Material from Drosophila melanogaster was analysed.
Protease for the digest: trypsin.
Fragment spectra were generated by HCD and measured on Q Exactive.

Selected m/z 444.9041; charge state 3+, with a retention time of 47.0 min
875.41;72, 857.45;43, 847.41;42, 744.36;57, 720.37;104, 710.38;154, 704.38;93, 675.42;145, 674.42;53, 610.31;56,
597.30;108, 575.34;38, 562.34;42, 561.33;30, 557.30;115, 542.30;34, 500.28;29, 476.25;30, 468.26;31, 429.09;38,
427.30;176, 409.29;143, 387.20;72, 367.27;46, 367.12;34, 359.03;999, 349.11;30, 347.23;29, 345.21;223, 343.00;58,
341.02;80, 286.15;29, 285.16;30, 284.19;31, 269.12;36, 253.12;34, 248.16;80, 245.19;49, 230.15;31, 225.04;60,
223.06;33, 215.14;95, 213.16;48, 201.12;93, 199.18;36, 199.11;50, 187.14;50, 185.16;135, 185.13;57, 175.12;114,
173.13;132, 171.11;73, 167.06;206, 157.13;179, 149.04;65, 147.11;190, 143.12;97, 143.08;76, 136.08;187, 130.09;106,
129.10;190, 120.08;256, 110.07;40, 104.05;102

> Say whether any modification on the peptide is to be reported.
None to report.

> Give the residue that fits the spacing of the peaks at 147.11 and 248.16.
Measured gap 101.05 versus residue mass 101.05: a match to threonine (T).

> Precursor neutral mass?
Subtract 1.00728 from the m/z and multiply the result by 3: 1331.690 Da.

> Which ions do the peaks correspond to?
y1	147.11
y2	248.16
y3	345.21
y4	476.25
y10++	610.31
b6	710.38
b7	857.45
y1-H2O	129.10
y1-NH3	130.09
y2-H2O	230.15
a2	215.14
int. RPVD	468.26
immonium M	104.05
immonium F	120.08

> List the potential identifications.
IERPVDFMPTK
Certainty: 0.99

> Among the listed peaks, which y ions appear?
y1, y2, y3, y4 and y10.

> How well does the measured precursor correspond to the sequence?
The theoretical value, m/z 444.9042, yields a relative error of -0.2 ppm.

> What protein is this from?
Acetyl-CoA carboxylase, isoform A (Acc, A1Z784), residues 2050 to 2060.